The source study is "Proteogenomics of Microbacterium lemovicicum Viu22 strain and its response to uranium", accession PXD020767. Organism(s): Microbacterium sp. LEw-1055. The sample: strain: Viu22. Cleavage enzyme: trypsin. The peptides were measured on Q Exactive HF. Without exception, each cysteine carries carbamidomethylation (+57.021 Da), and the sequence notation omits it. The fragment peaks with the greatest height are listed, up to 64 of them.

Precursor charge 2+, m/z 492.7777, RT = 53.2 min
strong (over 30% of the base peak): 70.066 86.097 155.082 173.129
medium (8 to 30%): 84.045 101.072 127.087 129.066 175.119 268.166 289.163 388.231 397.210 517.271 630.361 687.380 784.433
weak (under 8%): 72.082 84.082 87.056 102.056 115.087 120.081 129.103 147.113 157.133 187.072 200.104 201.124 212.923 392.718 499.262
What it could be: {"SLPGLEVGGR": "near certain"}
Mods: none | Chemical formula: C42H73N13O14 | Precursor error: +0.9 ppm | Matched intensity: 88% | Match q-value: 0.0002 | Precursor neutral mass: 983.541 Da | Residues whose order the peaks leave open: S1-L2
Peak annotations:
Imm-P: 70.066
a2: 173.129
int. PG: 155.082
Imm-L/I: 86.097
y7: 687.380
y4: 388.231
y5: 517.271
int. LPG: 268.166
y8: 784.433
y3: 289.163
int. PG-CO: 127.087
Imm-E-H2O: 84.045
y1: 175.119
y6: 630.361
int. PGLE: 397.210
Imm-E: 102.056
Imm-V: 72.082
b2: 201.124
y5-H2O: 499.262
y8++: 392.718